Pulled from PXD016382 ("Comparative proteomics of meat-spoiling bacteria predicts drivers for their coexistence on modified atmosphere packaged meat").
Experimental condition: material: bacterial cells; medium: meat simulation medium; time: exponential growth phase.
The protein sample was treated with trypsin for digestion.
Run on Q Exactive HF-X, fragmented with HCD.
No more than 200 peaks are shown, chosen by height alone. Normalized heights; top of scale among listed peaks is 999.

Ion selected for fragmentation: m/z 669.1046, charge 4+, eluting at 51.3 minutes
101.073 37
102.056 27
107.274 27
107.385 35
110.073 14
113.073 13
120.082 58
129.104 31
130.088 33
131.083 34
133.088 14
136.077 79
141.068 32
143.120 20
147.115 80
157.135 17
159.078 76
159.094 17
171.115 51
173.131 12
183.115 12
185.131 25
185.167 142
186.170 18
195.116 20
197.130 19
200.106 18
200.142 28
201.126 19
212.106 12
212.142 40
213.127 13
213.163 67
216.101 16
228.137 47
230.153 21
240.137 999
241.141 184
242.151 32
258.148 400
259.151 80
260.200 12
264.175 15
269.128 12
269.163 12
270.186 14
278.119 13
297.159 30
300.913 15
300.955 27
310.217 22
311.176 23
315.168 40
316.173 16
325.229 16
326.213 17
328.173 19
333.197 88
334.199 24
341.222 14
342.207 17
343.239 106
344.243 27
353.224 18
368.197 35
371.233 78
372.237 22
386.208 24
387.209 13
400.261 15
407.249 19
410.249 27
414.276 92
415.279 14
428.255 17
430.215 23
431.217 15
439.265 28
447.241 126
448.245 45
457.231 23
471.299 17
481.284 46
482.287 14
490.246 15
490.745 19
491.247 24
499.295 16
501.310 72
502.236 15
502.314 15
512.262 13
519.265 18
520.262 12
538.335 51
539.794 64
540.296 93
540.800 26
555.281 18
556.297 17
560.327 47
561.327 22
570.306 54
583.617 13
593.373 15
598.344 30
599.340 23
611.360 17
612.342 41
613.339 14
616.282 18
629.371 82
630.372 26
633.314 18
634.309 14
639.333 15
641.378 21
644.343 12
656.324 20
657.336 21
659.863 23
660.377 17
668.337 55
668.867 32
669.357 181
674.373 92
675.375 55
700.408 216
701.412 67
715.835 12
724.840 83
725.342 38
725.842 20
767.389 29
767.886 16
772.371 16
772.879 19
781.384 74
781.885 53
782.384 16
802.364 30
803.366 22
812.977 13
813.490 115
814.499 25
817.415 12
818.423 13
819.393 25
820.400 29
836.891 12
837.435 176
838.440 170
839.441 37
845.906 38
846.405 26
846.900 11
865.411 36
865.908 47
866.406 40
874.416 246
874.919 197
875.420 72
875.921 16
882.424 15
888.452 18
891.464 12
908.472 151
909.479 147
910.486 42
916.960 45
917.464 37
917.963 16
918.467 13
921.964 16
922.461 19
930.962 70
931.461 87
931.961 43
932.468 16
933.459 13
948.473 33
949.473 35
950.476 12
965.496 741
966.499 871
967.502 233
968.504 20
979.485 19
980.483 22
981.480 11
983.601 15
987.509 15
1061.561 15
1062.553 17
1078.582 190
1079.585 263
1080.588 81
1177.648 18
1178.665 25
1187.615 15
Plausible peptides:
- FGGGVHTPELHSDNLEGLIAQSPGIK | 90%
PTMs: none; Formula: C118H185N33O38; Error: +12.5 ppm; Bond coverage: 13 of 25; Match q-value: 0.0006; Termini: one end was not made by the enzyme
Annotated peaks:
101.073	immonium Q
102.056	immonium E
110.073	immonium H
120.082	immonium F
129.104	y1-18
130.088	y1-17
147.115	y1
242.151	y5-18(2+)
260.200	y2
407.249	y8(2+)
414.276	y4
415.279	y4+i
501.310	y5
502.314	y5+i
611.360	y6-18
612.342	y6-17
629.371	y6
630.372	y6+i
656.324	b7
700.408	y7
701.412	y7+i
715.835	b14-18(2+)
724.840	b14(2+)
725.342	b14(2+)+i
725.842	b14(2+)+2i
772.371	b15-18(2+)
772.879	b15-18(2+)+i
781.384	b15(2+)
781.885	b15(2+)+i
782.384	b15(2+)+2i
813.490	y8
814.499	y8+i
845.906	b16(2+)
846.405	b16(2+)+i
846.900	b16(2+)+2i
865.411	b17-18(2+)
865.908	b17-17(2+)
866.406	b17-17(2+)+i
874.416	b17(2+)
874.919	b17(2+)+i
875.420	b17(2+)+2i
875.921	b17(2+)+3i
882.424	b9
930.962	b18(2+)
931.461	b18(2+)+i
931.961	b18(2+)+2i
932.468	b18(2+)+3i
983.601	y10
987.509	b19(2+)